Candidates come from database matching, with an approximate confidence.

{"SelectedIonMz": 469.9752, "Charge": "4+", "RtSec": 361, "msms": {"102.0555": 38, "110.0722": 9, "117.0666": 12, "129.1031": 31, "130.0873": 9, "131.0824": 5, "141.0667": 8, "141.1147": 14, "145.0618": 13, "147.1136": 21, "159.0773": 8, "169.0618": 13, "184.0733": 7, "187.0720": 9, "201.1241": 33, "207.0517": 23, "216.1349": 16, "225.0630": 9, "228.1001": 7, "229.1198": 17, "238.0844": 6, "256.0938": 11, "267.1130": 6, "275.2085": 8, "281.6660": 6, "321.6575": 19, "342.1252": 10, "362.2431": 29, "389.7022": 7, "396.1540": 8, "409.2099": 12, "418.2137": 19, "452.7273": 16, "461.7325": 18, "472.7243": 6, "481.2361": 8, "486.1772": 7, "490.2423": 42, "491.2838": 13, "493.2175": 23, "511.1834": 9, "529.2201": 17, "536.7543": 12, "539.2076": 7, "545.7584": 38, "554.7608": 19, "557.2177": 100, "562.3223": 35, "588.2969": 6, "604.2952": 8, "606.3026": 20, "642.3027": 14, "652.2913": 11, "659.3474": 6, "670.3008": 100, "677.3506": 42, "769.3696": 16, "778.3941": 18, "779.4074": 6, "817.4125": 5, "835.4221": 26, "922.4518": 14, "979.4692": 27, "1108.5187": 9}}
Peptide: M[Oxidation]GHSGAIVEGSGTDAESKK - very high
Mods: oxidation on M1 | Formula: C75H125N23O31S | Theoretical neutral mass: 1875.8633 Da | Mass error: +4.5 ppm | Bonds covered: 15 of 18 | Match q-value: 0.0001 | Protein's organism: Saccharomyces cerevisiae | Neutral mass: 1875.872 Da | Residues whose order the peaks leave open: M1-H3, S4-G5
Marked peaks:
ion	m/z
immonium E	102.06
immonium H	110.07
int. SG-CO	117.07
y1-H2O	129.10
y1-NH3	130.09
int. GT-CO	131.08
b2-CH4SO	141.07
int. SG	145.06
y1	147.11
int. GT	159.08
int. EG-H2O	169.06
int. EG	187.07
int. VE-CO	201.12
int. SK	216.13
int. VE	229.12
y2	275.21
y5²⁺	281.67
b3	342.13
y3	362.24
y7²⁺	389.70
y8-H2O²⁺	409.21
y8²⁺	418.21
y9-H2O²⁺	452.73
y9²⁺	461.73
y10-H2O²⁺	481.24
b5	486.18
y10²⁺	490.24
y4	491.28
b6-CH4SO	493.22
a6	529.22
b6-H2O	539.21
y11-H2O²⁺	545.76
y11²⁺	554.76
b6	557.22
y5	562.32
y12²⁺	604.30
b7-CH4SO	606.30
a7	642.30
b7-H2O	652.29
y6-H2O	659.35
b7	670.30
y6	677.35
b8	769.37
y7	778.39
y8-H2O	817.41
y8	835.42
y9	922.45
y10	979.47
y11	1108.52

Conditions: The sample analysed here came from Saccharomyces cerevisiae. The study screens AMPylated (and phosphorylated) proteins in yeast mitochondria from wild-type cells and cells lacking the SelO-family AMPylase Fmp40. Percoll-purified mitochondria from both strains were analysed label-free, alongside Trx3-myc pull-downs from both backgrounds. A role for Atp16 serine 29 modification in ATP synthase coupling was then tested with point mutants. Sample details: material: mitochondria; genotype: fmp40 deletion; method: Orbitrap Exploris 480, DDA positive mode. Enzyme used for proteolysis: trypsin. How were the ions fragmented? By HCD.